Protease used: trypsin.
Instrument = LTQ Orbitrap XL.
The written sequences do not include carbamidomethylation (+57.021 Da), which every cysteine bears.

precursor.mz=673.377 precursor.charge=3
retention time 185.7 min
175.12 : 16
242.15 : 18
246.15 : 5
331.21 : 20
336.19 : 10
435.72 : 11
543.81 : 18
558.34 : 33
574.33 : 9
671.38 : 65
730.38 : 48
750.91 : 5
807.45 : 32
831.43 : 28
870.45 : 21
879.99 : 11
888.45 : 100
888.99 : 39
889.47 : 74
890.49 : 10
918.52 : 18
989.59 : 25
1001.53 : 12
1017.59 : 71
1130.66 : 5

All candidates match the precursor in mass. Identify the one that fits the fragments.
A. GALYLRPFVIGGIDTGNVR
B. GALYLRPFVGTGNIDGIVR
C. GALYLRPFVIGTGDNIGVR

C; GALYLRPFVIGTGDNIGVR. Match counts for b and y ions: 11 for A, 8 for B and 14 for C.

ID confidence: 99%
Peak identities:
175.12 y(1)
242.15 b(3)
331.21 y(3)
435.72 y(9)-H2O++
558.34 y(5)
730.38 y(7)
750.91 y(14)++
807.45 y(15)++
831.43 y(8)
870.45 y(9)-H2O
879.99 y(16)-H2O++
888.45 y(9)
888.99 y(16)++
918.52 b(8)
989.59 a(9)
1001.53 y(10)
1017.59 b(9)
1130.66 b(10)